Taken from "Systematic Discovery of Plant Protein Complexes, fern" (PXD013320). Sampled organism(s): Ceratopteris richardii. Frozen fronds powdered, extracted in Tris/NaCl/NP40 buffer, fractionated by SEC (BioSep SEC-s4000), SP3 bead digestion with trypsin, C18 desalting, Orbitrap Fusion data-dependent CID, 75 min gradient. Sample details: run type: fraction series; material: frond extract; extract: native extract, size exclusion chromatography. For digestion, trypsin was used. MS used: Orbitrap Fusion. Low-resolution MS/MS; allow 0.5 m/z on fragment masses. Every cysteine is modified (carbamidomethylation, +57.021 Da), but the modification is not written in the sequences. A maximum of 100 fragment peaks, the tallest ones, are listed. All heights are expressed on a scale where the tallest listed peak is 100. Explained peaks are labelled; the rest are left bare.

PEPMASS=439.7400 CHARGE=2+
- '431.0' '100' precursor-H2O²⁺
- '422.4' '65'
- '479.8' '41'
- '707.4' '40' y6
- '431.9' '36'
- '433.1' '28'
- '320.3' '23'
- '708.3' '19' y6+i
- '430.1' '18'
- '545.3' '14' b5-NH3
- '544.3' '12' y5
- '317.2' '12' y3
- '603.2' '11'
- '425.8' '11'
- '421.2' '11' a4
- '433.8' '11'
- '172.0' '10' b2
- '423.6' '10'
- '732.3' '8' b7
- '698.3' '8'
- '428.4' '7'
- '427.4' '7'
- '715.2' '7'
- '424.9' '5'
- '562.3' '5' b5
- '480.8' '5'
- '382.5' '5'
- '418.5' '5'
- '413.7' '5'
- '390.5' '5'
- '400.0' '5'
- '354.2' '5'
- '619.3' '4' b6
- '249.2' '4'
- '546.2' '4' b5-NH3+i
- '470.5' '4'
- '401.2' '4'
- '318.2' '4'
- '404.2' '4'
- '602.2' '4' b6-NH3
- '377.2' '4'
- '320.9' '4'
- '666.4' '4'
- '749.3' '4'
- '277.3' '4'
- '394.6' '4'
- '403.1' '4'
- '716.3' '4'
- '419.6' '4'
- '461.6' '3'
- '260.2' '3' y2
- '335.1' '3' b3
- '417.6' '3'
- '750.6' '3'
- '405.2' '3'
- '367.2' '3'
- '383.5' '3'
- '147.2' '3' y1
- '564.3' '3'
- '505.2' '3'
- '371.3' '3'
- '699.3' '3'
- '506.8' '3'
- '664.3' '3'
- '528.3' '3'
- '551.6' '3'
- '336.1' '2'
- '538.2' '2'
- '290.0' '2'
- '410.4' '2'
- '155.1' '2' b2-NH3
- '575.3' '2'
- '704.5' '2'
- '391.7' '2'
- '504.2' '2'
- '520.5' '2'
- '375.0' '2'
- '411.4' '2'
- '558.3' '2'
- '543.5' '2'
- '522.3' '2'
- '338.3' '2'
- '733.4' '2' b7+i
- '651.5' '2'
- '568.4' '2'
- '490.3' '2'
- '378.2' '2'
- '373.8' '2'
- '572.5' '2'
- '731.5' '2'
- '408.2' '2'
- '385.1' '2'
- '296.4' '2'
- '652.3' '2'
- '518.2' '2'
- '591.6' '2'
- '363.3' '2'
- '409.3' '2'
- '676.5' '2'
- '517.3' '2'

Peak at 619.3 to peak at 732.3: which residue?
Gap of 113.0 observed, consistent with residue mass 113.1 for leucine or isoleucine (L/I).

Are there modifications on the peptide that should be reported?
Modifications to report: none.

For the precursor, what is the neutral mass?
Computed: 877.465 Da. Method: (m/z − 1.00728) × 2.

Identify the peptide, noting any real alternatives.
GNYNLGLK
Confidence: 0.99
Other candidates: n/a